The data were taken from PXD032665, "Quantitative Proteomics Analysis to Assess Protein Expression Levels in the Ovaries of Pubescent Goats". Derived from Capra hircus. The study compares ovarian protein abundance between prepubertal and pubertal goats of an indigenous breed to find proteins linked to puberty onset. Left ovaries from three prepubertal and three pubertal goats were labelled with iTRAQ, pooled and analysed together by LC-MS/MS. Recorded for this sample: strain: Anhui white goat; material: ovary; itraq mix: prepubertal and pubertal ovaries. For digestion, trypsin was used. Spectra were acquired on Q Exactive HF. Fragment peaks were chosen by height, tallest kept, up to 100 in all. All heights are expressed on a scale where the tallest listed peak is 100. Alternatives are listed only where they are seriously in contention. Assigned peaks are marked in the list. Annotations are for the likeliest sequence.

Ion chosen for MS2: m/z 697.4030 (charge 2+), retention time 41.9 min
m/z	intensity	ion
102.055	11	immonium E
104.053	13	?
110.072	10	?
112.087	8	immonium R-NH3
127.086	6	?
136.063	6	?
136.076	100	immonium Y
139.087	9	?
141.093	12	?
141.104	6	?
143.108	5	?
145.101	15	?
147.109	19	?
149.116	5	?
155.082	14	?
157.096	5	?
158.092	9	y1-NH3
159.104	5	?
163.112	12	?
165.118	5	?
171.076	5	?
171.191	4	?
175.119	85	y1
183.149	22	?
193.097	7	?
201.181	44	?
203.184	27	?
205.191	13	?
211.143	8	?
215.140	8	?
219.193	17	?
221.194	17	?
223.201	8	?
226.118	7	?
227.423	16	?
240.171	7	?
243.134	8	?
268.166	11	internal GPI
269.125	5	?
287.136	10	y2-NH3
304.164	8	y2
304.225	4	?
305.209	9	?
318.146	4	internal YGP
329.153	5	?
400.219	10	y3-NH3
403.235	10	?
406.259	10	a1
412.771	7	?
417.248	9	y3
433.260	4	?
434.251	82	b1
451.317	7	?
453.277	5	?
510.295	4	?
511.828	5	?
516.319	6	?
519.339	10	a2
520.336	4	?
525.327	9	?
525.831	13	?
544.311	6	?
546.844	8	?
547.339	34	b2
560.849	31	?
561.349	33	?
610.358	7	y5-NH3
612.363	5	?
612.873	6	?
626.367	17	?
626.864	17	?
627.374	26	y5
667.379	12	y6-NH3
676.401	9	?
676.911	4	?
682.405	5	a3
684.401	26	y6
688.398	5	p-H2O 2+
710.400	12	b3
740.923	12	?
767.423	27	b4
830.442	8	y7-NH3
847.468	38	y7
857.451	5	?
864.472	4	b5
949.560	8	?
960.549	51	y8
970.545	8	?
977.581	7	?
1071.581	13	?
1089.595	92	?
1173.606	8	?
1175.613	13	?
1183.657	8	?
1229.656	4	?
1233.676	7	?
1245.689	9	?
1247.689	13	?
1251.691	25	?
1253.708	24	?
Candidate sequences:
#1 [iTRAQ8plex]-EIYGPILER - 99%
Calculated mass: 1392.7920 Da | Cleavages seen: 8 of 8 | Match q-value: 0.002 | Observed mass: 1392.791 Da | Order taken from the database: none